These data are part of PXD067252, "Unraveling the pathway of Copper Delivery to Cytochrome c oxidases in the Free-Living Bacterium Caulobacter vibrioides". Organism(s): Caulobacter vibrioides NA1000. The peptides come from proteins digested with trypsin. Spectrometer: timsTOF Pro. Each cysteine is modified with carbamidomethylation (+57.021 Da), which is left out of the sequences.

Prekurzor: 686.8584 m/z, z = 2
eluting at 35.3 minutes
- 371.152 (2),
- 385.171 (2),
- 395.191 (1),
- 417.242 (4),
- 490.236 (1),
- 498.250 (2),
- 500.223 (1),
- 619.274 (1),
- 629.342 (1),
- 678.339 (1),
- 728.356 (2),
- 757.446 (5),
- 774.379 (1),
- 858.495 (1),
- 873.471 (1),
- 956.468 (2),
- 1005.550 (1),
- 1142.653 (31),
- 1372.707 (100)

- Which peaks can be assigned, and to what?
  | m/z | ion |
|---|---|
| 417.24 | y3+ |
| 873.47 | y7+ |
| 1142.65 | y9+ |
| 629.34 | y10++ |
| 728.36 | b6+ |
| 956.47 | b8+ |
| 678.34 | precursor-NH3++ |
| 1372.71 | precursor+ |

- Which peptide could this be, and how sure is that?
  DDIRVELDLER
Estimated confidence: secure, 99%
Runners-up: nothing close

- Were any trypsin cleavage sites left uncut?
  No cut occurred after R4, so the count is 1.

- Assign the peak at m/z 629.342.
  The ion y10++ gives the peak at m/z 629.342; it corresponds to the last 10 residues (DIRVELDLER), charge 2+.